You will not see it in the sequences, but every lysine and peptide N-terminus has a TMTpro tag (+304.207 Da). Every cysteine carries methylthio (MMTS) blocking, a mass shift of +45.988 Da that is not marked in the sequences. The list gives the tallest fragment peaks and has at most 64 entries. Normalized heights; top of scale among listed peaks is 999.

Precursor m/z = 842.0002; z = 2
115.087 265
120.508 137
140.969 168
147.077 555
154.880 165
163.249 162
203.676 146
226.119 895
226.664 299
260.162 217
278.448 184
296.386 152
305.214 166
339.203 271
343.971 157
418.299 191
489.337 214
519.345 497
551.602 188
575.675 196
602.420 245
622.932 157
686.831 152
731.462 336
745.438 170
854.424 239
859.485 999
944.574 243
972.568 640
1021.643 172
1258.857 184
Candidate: ITPENLPQILLQ
How sure: 0.99
Other contenders: -
Modified residues: only the fixed ones; Calculated mass: 1681.9939 Da; Bond coverage: 7 of 11; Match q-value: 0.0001; Protein's organism: Homo sapiens; Neutral mass: 1681.986 Da; Specificity: one end was not made by the enzyme
Peak identities:
859.485 → b5
972.568 → b6
147.077 → y1
519.345 → b2
339.203 → internal LPQ
944.574 → a6
260.162 → y2
418.299 → b1
745.438 → b4
305.214 → whole tag

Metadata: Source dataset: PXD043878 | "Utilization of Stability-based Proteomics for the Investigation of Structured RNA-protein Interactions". Biological source: Homo sapiens. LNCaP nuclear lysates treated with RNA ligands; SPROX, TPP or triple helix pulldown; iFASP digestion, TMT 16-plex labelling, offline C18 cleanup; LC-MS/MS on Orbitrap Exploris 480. Sample conditions: strain: LNCaP; material: nuclear lysate. The protease used was trypsin. Fragment spectra were generated by HCD and measured on Orbitrap Exploris 480.